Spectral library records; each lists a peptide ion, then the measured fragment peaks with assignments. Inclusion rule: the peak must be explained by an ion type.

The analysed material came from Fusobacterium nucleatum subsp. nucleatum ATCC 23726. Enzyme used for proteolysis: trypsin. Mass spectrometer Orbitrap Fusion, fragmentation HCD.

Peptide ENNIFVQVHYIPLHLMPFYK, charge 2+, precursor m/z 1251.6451
200.14 12 int(NI-CO)
211.14 12 int(IP)
217.13 21 int(PF-CO)
226.08 15 b2-H2O
228.13 19 int(NI)
244.09 37 b2
245.13 40 int(PF)
251.15 8 int(LH)
292.17 8 y2-H2O
301.13 7 int(HY)
310.18 53 y2
340.13 35 b3-H2O
341.11 9 b3-NH3
342.18 11 int(NNI)
348.20 16 int(PLH)
358.14 57 b3
375.20 17 int(NIF)
376.17 9 int(MPF)
400.20 7 int(VHY)
408.19 22 int(PFY)
414.21 10 int(HYI)
443.23 17 a4
453.21 28 b4-H2O
454.19 7 b4-NH3
457.25 16 y3
461.29 27 int(IPLH)
471.22 25 b4
474.27 7 int(NIFV)
554.30 100 y4
592.33 32 int(PLHLM)
600.28 12 b5-H2O
601.27 11 b5-NH3
618.29 11 b5
685.34 27 y5
717.36 9 b6
798.42 11 y6
817.42 8 a7
828.40 9 b7-NH3
845.42 8 b7
935.48 13 y7
1053.55 8 a9
1081.55 21 b9
1145.62 42 y9
1216.62 10 a10
1244.61 20 b10
1258.70 10 y10
1357.69 20 b11
1421.77 8 y11
1422.77 11 y11 iso1
1558.82 17 y12
1559.83 19 y12 iso1
1567.82 11 b13
Conf.: 0.90